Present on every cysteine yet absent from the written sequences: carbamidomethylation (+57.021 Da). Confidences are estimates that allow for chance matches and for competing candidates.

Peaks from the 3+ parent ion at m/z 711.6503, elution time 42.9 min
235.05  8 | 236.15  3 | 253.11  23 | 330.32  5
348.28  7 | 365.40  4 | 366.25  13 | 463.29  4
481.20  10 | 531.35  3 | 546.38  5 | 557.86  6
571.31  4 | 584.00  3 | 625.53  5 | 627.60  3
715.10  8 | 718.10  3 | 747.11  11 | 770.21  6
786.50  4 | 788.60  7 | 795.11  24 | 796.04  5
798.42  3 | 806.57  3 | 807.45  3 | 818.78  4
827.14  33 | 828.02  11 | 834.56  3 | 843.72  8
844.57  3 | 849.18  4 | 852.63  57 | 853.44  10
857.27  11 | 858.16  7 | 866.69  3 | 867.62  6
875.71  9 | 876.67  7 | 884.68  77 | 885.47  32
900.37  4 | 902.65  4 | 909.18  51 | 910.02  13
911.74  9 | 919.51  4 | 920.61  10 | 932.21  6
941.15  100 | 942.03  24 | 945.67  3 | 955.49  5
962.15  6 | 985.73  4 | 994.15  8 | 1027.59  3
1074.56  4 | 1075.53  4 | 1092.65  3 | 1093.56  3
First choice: DHLDCGSVASPNRETEAM(+15.99)K (prob. 99%)
Elemental formula: C84H137N27O34S2
Theoretical neutral mass: 2131.9263 Da
Share of listed intensity explained: 41%
Backbone bonds with an ion: 8 of 18
Protein's organism: Bdellovibrio bacteriovorus
Neutral mass: 2131.929 Da
Residues the ladder does not order: D1-H2, G6-V8, P11-A17, M18-K19
Matched peaks: y17²⁺ = 941.15; y16²⁺ = 884.68; y15²⁺ = 827.14; b2 = 253.11; b3 = 366.25; y14²⁺ = 747.11; b17²⁺ = 920.61; b4 = 481.20; b2-H2O = 235.05; y11²⁺ = 625.53; b9 = 955.49; y9²⁺ = 546.38; b4-H2O = 463.29

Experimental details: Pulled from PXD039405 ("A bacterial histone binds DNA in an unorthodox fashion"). Recorded for this sample: organism: Bdellovibrio bacteriovorus; material: cells; extract: sucrose gradient top fraction (soluble cytosolic proteins); method: LTQ Orbitrap Velos, CID, 120 min stepped gradient. Enzymatic digestion was performed using trypsin. Fragmented by CID. MS2 resolution: low (0.5 m/z tolerance).